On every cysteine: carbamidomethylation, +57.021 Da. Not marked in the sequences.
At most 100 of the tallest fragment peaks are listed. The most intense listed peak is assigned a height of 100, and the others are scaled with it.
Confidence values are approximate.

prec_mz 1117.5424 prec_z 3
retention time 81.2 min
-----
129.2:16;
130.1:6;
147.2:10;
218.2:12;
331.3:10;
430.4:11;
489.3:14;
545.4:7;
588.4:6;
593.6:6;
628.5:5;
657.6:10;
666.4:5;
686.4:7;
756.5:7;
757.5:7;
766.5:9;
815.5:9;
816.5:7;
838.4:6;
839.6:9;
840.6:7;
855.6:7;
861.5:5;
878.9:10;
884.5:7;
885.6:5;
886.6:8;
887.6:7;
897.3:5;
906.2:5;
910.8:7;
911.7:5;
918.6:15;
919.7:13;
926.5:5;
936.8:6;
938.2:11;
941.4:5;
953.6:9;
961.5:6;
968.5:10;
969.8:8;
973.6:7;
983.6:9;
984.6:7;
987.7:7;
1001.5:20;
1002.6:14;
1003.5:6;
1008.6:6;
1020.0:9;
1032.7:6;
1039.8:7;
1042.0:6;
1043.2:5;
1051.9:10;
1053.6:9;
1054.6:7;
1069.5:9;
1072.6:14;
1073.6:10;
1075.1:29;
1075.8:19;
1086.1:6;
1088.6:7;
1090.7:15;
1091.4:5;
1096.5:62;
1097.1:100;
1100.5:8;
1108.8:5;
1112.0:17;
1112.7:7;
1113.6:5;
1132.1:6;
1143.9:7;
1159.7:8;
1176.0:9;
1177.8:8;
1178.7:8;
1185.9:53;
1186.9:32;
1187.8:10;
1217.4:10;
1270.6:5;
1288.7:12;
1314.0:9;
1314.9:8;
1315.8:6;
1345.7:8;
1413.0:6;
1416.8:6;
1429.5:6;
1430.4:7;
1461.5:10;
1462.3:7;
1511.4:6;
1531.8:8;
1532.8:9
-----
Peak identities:
y1 +K 147.2
y2 +A 218.2
y3 +L 331.3
y4 +V 430.4
y5 +D 545.4
y8 +PYL 918.6
y11 +PGL 1185.9
y11^2 593.6
y12 +K 1314.0
y12^2 657.6
y13 +V 1413.0
y16^2 +M[Oxidation]LM[Oxidation] 910.8
y17^2 +D 968.5
y20^2 +EGA 1096.5
y22^2 +AS 1176.0
b6 686.4
b7 +E 815.5
b8 +A 886.6
b9 +D 1001.5
b10 +A 1072.6
b11 +S 1159.7
b12 +E 1288.7
b13 +G 1345.7
b14 +A 1416.8
b15 +D 1531.8
b15^2 766.5
b21^2 1132.1
b23^2 +GL 1217.4
b27^2 1461.5
y1-18 129.2
b12-18 1270.6
precursor-18^3 1112.0
b9 13C 1002.6
b10 13C 1073.6
y11 13C 1186.9
y12 13C 1314.9
b15 13C 1532.8
Putative peptide: EAEREAEADASEGADM[Oxidation]LM[Oxidation]VKPGLPYLDVLAK [firm, 99%]
Mods: oxidation on M16 and oxidation on M18
Precursor error: -0.1 ppm
Bonds covered: 20 of 30
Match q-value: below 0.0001
Protein: Delta-aminolevulinic acid dehydratase (PBGS, S8F7E9)
Location: 550-580
Measured neutral mass: 3349.605 Da

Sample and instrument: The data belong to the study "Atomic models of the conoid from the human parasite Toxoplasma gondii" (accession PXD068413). Species: Toxoplasma gondii. Cleavage enzyme: trypsin. These spectra were measured on Orbitrap Eclipse. Fragment masses are of low resolution, good to about 0.5 m/z.